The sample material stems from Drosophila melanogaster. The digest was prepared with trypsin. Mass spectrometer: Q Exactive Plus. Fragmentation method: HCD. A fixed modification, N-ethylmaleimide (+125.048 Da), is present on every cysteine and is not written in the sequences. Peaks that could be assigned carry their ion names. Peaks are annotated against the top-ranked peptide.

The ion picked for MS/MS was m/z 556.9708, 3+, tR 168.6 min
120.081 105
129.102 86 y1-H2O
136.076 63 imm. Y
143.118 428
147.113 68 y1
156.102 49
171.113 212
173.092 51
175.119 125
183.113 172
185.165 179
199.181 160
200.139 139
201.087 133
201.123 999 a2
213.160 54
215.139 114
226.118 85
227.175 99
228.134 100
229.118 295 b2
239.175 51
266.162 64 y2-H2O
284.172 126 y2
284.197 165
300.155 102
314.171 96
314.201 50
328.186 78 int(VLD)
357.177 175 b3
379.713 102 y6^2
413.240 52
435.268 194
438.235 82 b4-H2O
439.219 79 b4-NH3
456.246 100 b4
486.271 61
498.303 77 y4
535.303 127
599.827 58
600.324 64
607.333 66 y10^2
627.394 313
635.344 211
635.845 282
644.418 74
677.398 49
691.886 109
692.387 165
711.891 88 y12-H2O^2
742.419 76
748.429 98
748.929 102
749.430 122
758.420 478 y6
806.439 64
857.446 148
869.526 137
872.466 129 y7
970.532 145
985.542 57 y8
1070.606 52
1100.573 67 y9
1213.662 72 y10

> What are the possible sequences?
DIQVLDLNPYTIHK
Conf.: 0.99
Probably mixed in: GILIAEVLDDPQKVR/3 at m/z 555.99, with 171.11 [b2] | 175.12 [y1] | 284.20 [b3] | 627.39 [y5] | 742.42 [y6] | 857.45 [y7] | 970.53 [y8]